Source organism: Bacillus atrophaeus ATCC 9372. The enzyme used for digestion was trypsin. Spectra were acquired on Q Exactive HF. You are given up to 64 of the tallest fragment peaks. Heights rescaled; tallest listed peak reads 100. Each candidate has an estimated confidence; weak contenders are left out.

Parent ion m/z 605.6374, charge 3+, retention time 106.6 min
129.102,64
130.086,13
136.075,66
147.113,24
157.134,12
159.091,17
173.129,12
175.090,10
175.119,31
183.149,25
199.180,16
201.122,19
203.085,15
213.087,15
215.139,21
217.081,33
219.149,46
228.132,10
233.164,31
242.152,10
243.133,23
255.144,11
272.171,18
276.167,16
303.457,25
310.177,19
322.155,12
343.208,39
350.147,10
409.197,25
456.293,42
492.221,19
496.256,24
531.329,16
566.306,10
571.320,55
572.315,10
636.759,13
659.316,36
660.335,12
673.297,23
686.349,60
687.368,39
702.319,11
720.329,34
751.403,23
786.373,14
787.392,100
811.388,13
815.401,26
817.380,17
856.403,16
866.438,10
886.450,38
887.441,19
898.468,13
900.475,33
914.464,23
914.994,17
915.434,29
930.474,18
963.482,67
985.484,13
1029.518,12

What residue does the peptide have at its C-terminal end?
Arginine, symbol R.

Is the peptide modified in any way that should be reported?
No, there is none to report.

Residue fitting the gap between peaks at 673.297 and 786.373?
The separation is 113.076, consistent with leucine or isoleucine (L/I) at residue mass 113.084.

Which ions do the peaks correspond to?
| m/z | ion |
|---|---|
| 175.119 | y_1+ +R |
| 272.171 | y_2+ +P |
| 343.208 | y_3+ +A |
| 456.293 | y_4+ +I |
| 571.320 | y_5+ +D |
| 686.349 | y_6+ +D |
| 787.392 | y_7+ +T |
| 900.475 | y_8+ +I |
| 1029.518 | y_9+ +E |
| 203.085 | b_2+ +MA |
| 673.297 | b_7+ |
| 786.373 | b_8+ +L |
| 255.144 | y_2-NH3+ |
| 175.090 | a_2+ |
| 242.152 | internal AGL |

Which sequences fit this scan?
MAVQDAGLEITDDIAPR
Reliability: 0.99

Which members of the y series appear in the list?
y1, y2, y3, y4, y5, y6, y7, y8 and y9.

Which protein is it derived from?
3-oxoacyl-[acyl-carrier-protein] synthase 2 (BATR1942_03300, A0ABM5LV39), residues 84 to 100.

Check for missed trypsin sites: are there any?
Missed sites: 0.